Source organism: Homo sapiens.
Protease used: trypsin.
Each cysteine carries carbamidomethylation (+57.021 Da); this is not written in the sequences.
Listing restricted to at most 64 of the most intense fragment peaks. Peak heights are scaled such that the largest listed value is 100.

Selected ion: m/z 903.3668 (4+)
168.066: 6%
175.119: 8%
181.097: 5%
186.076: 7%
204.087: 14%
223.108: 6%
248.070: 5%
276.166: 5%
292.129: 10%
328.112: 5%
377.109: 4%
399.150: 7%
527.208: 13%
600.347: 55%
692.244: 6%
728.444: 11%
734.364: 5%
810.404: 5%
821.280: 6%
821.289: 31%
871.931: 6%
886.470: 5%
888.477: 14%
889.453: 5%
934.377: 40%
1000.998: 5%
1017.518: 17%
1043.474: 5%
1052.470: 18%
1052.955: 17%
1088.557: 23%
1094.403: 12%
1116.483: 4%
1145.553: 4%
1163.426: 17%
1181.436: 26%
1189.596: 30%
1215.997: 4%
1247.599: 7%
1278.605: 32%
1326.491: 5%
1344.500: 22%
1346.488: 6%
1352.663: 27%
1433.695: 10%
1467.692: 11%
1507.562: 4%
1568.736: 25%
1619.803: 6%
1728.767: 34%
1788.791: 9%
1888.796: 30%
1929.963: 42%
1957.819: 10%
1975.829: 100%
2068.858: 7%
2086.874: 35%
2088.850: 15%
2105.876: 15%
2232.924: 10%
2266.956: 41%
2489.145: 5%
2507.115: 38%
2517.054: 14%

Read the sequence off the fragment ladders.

The precursor's neutral mass is 3609.438 Da, given m/z 903.3668 and charge 4+.

y ions read from the C-terminal end; the starting point is water plus a proton (19.018):
y1 175.119: +156.101 = R
y2 276.166: +101.047 = T
y ion 600.347: +324.181 = a stretch of undetermined residues
y ion 728.444: +128.097 = K
y ion 888.477: +160.033 = C(+57.02)
y ion 1017.518: +129.041 = E
y ion 1088.557: +71.039 = A
y ion 1189.596: +101.039 = T
y ion 1352.663: +163.067 = Y
y ion 1467.692: +115.029 = D
y ion 1568.736: +101.044 = T
y ion 1728.767: +160.031 = C(+57.02)
y ion 1888.796: +160.029 = C(+57.02)
y ion 1975.829: +87.033 = S
y ion 2266.956: +291.127 = a gap that could be Q + Y
y ion 2517.054: +250.098 = a gap that could be S + Y
From the end of the y ladder to the whole peptide (MH+): 1093.39 = a stretch of undetermined residues

We read the b series from the N-terminus, starting from a proton (1.007):
b ion 692.244: +691.237 = a stretch of undetermined residues
b ion 821.289: +129.045 = E
b ion 934.377: +113.088 = L/I
b ion 1094.403: +160.026 = C(+57.02)
b ion 1181.436: +87.033 = S
b ion 1344.500: +163.064 = Y
b ion 1507.562: +163.062 = Y

b 1507.562 plus y 1975.829 differs from the neutral mass plus two protons by 128.06 = Q

These singly charged ions give only part of the sequence: {691.237}ELCSYYQSCCTDYTAECK{324.181}TR. Leu and Ile weigh the same, so both are written L.

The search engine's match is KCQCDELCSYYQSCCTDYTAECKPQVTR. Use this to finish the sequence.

691.237: KC(+57.02)QC(+57.02)D, 691.242 by calculation
324.181: PQV, 324.180 by calculation
The peptide's calculated mass is 3609.440 Da.

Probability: 0.99
Fragment ions: 175.119 = y1, 248.070 = internal CS, 276.166 = y2, 292.129 = internal YQ, 600.347 = y5, 692.244 = b5, 728.444 = y6, 821.289 = b6, 888.477 = y7, 934.377 = b7, 1017.518 = y8, 1088.557 = y9, 1094.403 = b8, 1163.426 = b9-H2O, 1181.436 = b9, 1189.596 = y10, 1326.491 = b10-H2O, 1344.500 = b10, 1352.663 = y11, 1467.692 = y12, 1507.562 = b11, 1568.736 = y13, 1728.767 = y14, 1888.796 = y15, 1957.819 = y16-H2O, 1975.829 = y16, 2086.874 = y17-NH3, 2266.956 = y18, 2517.054 = y20